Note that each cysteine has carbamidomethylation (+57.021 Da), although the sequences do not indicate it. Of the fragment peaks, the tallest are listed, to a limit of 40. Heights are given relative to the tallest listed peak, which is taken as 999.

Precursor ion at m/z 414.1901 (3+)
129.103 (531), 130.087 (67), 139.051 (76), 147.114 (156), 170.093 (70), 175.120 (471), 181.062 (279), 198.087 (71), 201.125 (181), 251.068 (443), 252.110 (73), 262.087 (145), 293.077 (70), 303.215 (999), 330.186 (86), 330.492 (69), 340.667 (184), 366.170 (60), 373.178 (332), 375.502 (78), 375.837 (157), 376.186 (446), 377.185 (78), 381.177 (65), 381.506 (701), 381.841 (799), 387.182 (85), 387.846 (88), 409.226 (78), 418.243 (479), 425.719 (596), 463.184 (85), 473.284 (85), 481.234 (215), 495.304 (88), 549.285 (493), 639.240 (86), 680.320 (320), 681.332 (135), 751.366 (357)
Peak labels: 175.120: y1 | 303.215: y2 | 418.243: y3 | 549.285: y4 | 680.320: y5 | 340.667: y5++ | 751.366: y6 | 376.186: y6++ | 425.719: y7++ | 262.087: b2 | 481.234: y8-H2O++ | 198.087: b2-CH4SO
Proposed peptide: NM(ox)EVAMMDKR, near certain
Modifications: oxidation on M2
Precursor mass error: +6.0 ppm
Matched intensity: 48%
Backbone bonds with an ion: 8 of 9
Protein: Apoptosis-stimulating of p53 protein 1 (PPP1R13B, Q96KQ4)
Residues: 300-309
Measured neutral mass: 1239.548 Da
Stretches of unproven order: N1-M2

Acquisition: The sample derives from Homo sapiens. Proteins were digested with trypsin. Fragmentation = HCD.